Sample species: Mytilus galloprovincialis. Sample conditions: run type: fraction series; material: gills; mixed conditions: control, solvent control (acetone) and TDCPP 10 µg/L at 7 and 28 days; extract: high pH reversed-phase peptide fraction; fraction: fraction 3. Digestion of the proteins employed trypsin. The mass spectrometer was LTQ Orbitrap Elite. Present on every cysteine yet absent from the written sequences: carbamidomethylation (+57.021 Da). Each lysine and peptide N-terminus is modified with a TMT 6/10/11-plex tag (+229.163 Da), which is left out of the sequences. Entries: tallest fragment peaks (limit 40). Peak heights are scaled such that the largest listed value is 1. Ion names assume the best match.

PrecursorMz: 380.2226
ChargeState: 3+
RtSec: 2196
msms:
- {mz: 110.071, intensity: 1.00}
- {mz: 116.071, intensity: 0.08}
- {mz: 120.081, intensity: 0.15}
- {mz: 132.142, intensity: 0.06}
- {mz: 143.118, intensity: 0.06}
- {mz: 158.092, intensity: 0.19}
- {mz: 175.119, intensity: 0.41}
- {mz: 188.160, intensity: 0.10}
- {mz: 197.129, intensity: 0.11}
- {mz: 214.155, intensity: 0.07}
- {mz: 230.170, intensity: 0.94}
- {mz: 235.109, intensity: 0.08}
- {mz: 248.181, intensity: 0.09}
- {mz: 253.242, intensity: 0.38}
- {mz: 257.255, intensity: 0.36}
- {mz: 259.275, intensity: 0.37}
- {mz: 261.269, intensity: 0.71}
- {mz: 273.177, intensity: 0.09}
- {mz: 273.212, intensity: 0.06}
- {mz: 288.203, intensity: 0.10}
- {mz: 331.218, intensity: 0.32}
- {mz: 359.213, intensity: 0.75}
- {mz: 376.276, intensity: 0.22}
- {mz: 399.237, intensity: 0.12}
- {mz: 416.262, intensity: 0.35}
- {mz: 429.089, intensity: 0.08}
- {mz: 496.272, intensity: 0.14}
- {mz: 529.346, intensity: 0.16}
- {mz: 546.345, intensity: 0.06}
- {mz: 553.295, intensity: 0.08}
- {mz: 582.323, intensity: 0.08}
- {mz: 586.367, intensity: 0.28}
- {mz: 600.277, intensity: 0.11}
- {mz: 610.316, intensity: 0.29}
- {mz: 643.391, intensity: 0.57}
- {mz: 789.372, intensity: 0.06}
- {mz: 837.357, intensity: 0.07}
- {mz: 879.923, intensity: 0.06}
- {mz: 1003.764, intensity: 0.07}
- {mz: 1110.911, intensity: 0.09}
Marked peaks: y1 +R (175.119) | y2 +I (288.203) | y3 +Q (416.262) | y4 +I (529.346) | y5 +G (586.367) | y6 +G (643.391) | b1 +E (359.213) | b2 +H (496.272) | b3 +G (553.295) | b4 +G (610.316) | y1-NH3 (158.092) | y3-NH3 (399.237) | a1 (331.218) | a4 (582.323) | imm H (110.071) | cleaved tag (230.170)
Candidate peptides: {"EHGGIQIR": "99%"}
Calculated monoisotopic mass: 1137.6457 Da
Precursor mass error: +0.2 ppm
Backbone bonds with an ion: 7 of 7
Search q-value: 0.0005
Protein match: HSac2 domain-containing protein (MGAL_10B085718, A0A8B6HL43)
Order not fixed by the main ion series: none